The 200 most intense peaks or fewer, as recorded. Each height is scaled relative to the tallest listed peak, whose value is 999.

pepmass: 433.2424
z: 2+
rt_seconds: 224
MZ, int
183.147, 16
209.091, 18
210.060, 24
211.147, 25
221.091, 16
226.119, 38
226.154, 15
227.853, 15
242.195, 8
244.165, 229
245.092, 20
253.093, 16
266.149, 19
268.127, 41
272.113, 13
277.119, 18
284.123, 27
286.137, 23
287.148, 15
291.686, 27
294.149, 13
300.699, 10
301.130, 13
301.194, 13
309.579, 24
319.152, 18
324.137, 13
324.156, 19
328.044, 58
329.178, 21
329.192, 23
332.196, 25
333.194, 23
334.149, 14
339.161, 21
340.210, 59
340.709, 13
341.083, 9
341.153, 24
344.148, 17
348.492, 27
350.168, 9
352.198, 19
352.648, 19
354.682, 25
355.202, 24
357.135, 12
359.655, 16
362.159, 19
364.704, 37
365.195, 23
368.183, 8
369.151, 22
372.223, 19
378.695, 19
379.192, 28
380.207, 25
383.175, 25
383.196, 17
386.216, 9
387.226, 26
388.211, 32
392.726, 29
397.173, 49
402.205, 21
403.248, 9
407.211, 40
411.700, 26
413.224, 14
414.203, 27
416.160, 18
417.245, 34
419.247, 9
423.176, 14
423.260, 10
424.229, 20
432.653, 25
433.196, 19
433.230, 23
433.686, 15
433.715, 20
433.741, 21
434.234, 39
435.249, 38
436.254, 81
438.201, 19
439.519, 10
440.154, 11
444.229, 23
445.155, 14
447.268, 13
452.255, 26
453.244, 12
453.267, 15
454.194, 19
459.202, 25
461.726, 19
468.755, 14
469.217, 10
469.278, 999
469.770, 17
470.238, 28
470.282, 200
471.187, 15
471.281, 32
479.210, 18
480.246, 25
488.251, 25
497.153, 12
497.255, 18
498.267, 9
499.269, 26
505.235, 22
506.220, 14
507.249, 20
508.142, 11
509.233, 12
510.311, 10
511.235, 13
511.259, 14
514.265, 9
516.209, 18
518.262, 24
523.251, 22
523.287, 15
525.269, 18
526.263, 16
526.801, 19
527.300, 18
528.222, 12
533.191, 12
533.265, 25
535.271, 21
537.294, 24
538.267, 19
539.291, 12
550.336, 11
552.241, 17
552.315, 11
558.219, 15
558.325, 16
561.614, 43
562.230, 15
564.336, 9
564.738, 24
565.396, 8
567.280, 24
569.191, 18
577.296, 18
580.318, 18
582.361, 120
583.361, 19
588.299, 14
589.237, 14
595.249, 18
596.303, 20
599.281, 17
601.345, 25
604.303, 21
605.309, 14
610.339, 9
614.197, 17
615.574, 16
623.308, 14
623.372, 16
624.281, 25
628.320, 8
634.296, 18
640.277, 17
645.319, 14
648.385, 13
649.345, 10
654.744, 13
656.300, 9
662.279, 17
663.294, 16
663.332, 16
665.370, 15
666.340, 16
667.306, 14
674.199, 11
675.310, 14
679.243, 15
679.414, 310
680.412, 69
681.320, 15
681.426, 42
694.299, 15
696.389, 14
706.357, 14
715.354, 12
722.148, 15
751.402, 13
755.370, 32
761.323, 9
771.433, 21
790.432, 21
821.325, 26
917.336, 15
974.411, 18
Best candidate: GEPIPQPK (98%)
Modified residues: none; Elemental formula: C39H64N10O12; Calculated mass: 864.4705 Da; Error: -0.3 ppm; Bonds covered: 5 of 7; Protein: Fatty acid hydroxylase domain-containing protein (CHGG_10107, Q2GPJ7); Protein's organism: Chaetomium globosum; Order taken from the database: G1-E2, P7-K8
Fragment assignments: 469.28 is y(4), 679.41 is y(6), 244.17 is y(2), 470.28 is y(4) M+1, 582.36 is y(5), 436.25 is internal PIPQ, 680.41 is y(6) M+1, 340.21 is y(6)^2+, 226.12 is internal PQ, 471.28 is y(4) M+2, 379.19 is b(4)-H2O, 291.69 is y(5)^2+, 284.12 is b(3), 452.26 is y(4)-NH3, 355.20 is y(3)-NH3, 790.43 is y(7)-H2O, 604.30 is b(6)-H2O, 372.22 is y(3), 583.36 is y(5) M+1, 226.15 is y(2)-H2O, 605.31 is b(6)-H2O M+1, 340.71 is y(6)^2+ M+1

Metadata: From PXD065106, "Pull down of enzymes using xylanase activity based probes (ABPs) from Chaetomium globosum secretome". The sample analysed here came from Chaetomium globosum. Sample details: material: secretome; medium: Mandels medium with 10 g/L arabinoxylan; extract: streptavidin bead pull-down, tryptic digest. Digestion of the proteins employed trypsin. Instrument = timsTOF HT.